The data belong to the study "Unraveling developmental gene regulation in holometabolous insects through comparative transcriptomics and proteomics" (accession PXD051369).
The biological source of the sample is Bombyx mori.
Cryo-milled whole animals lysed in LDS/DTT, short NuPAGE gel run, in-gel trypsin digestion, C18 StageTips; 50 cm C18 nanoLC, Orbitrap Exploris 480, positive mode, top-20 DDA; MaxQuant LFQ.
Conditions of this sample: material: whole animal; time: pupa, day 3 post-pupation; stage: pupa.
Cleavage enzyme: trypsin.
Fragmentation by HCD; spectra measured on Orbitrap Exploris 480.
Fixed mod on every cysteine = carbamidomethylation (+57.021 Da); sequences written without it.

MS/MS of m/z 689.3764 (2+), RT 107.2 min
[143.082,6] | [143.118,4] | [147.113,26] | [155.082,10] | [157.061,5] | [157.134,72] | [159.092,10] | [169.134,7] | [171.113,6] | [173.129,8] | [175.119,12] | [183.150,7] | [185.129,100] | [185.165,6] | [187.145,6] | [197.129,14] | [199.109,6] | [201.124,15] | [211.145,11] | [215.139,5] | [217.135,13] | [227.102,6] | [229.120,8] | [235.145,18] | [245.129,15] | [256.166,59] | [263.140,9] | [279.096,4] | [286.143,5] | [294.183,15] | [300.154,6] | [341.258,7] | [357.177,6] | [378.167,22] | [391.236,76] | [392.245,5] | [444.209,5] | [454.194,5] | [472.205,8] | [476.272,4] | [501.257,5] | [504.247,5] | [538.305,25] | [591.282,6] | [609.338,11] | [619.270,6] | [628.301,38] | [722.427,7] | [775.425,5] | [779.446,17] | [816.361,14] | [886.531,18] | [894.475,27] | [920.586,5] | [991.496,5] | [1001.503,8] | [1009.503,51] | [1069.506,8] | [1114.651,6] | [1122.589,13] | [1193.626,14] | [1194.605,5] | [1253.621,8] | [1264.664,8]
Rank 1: IAAIDN[Deamidated]GLAFPFK [firm]
Modified residues: deamidation on N6; Elemental formula: C66H100N14O18; Calculated monoisotopic mass: 1376.7340 Da; Precursor error: +3.1 ppm; Share of listed intensity explained: 64%; Bonds covered: 12 of 12; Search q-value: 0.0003; Precursor neutral mass: 1376.738 Da
What each peak is:
- y1, 147.113
- y2, 294.183
- y3, 391.236
- y4, 538.305
- y5, 609.338
- y6, 722.427
- y7, 779.446
- y8, 894.475
- y9, 1009.503
- y10, 1122.589
- y11, 1193.626
- y12, 1264.664
- b2, 185.129
- b3, 256.166
- y9-H2O, 991.496
- a2, 157.134
- internal AA, 143.082
- internal GL-CO, 143.118
- internal GL, 171.113
- internal ID-CO, 201.124
- internal FP-CO, 217.135
- internal ID, 229.120
- internal FP, 245.129
- internal N[Deamidated]GL, 286.143
- internal AID, 300.154
- internal N[Deamidated]GLA, 357.177